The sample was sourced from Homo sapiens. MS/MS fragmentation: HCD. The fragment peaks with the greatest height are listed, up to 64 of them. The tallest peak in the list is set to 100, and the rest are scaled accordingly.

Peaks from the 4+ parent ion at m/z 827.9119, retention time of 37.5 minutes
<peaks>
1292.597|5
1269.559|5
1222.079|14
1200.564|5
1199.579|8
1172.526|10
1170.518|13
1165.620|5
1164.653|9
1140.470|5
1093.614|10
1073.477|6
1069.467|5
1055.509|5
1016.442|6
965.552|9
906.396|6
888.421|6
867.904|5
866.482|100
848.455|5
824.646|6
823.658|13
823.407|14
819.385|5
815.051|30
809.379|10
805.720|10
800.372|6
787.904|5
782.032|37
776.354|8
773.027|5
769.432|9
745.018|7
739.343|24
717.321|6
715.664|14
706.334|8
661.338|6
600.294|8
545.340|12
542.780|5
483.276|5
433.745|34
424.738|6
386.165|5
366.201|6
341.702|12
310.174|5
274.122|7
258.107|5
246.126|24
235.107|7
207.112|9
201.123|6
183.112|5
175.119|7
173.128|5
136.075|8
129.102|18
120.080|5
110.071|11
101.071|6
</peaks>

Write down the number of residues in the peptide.
Residue count: 28.

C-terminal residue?
Arginine, R.

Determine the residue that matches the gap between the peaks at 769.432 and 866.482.
The separation is 97.050, consistent with proline (P) at residue mass 97.053.

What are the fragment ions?
175.119 -> y1 +R, 545.340 -> y5, 341.702 -> y6(2+) +H, 769.432 -> y7 +S, 866.482 -> y8 +P, 433.745 -> y8(2+), 965.552 -> y9 +V, 483.276 -> y9(2+), 1093.614 -> y10 +Q, 1164.653 -> y11 +A, 787.904 -> y14(2+) +C(cam)HL, 1055.509 -> y18(2+), 274.122 -> b2 +C(cam)L, 888.421 -> b7, 542.780 -> b9(2+) +PV, 1199.579 -> b10 +D, 600.294 -> b10(2+), 867.904 -> b14(2+), 1016.442 -> b16(2+) +C(cam)H, 715.664 -> b17(3+) +L, 739.343 -> b18(3+) +A, 1172.526 -> b19(2+) +Q, 782.032 -> b19(3+), 1222.079 -> b20(2+) +V, 815.051 -> b20(3+), 424.738 -> y8-H2O(2+), 246.126 -> a2, 823.407 -> p-H2O(4+), 823.658 -> p-NH3(4+), 173.128 -> internal TV-CO, 183.112 -> internal TV-H2O, 201.123 -> internal TV, 101.071 -> immonium Q, 110.071 -> immonium H, 136.075 -> immonium Y

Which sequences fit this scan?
{"C(cam)LDNTRKPVDEYKDC(cam)HLAQVPSHTVVAR": "99%"}

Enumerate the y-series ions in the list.
y1, y5, y6, y7, y8, y9, y10, y11, y14 and y18.

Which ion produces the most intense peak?
Peak m/z 866.482 -> y8: the last 8 residues (PSHTVVAR), charge 1+.

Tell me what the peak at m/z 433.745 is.
The ion y8(2+) gives the peak at m/z 433.745; it corresponds to the last 8 residues (PSHTVVAR), charge 2+.

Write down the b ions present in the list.
b2, b7, b9, b10, b14, b16, b17, b18, b19 and b20.